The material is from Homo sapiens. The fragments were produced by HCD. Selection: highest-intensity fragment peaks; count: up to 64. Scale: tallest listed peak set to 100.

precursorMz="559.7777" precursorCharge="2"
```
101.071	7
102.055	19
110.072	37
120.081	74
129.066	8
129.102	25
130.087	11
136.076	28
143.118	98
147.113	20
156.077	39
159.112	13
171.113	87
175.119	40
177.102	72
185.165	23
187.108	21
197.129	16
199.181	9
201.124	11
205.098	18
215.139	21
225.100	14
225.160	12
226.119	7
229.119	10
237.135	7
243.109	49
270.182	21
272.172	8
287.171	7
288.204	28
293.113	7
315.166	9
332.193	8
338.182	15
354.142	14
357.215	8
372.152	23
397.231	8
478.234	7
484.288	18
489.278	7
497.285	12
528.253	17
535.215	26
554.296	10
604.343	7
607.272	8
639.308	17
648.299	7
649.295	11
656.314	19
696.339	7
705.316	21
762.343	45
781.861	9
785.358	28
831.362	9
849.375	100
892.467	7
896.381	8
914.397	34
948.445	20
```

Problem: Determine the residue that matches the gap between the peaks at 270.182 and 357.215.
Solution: The step is 87.033; serine (S) has residue mass 87.032 and matches it.

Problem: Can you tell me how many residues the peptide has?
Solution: It has 11 residues.

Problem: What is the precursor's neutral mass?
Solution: By the relation M = (m/z − 1.00728) × 2, M is 1117.541 Da.

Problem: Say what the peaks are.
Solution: 849.375 [y8], 143.118 [a2], 171.113 [b2], 243.109 [y2], 762.343 [y7], 156.077 [y1], 110.072 [H immonium], 136.076 [Y immonium], 535.215 [y4], 372.152 [y3], 705.316 [y6], 187.108 [internal-VS], 270.182 [b3], 948.445 [y9], 102.055 [E immonium], 225.100 [y2-H2O], 354.142 [y3-H2O], 159.112 [internal-VS-CO], 831.362 [y8-H2O], 315.166 [internal-SGGL], 357.215 [b4], 648.299 [y5], 293.113 [internal-YE]

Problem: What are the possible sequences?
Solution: GLVSGGLYESH (confidence 99%)

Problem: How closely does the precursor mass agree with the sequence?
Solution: m/z (calc) = 559.7775; error = +0.4 ppm.

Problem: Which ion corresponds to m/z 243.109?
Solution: The signal at m/z 243.109 is annotated y2: the last 2 residues (SH), charge 1+.

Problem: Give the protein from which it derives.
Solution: Cathepsin B (CTSB, P07858), residues 166 to 176.

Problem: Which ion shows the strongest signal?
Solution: Peak m/z 849.375 -> y8: the last 8 residues (SGGLYESH), charge 1+.